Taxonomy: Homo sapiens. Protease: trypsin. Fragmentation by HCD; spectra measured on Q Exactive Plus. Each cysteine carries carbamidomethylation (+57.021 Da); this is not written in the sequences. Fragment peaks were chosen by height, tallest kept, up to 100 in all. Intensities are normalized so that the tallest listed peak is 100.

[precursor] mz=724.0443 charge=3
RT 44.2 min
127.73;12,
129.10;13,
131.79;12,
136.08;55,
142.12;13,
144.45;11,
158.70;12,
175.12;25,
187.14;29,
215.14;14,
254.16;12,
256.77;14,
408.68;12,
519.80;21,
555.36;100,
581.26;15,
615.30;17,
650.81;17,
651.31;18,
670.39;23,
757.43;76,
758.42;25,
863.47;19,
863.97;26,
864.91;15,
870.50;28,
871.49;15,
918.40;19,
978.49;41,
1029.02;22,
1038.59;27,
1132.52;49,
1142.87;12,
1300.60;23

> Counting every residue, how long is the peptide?
20 residues.

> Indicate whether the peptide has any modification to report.
No modifications to list.

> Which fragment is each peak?
175.12 is y1 +R; 555.36 is y5; 670.39 is y6 +D; 757.43 is y7 +S; 870.50 is y8 +L; 1038.59 is y10 +PA; 519.80 is y10++; 863.47 is y16++; 978.49 is y18++ +DD; 1029.02 is y19++ +T; 215.14 is b2 +LT; 1132.52 is b10; 615.30 is b11++ +P; 1300.60 is b12 +A; 650.81 is b12++; 187.14 is a2; 254.16 is RP internal; 136.08 is Y immonium; 651.31 is b12++ isotope; 863.97 is y16++ isotope

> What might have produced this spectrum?
LTDDYRPGVDPALSDPVLAR (99%)

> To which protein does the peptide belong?
Death domain-associated protein 6 (DAXX, Q9UER7), residues 340 to 359.

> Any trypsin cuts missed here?
It has none.

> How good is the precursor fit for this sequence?
By calculation the m/z is 724.0428, which means an error of +2.1 ppm.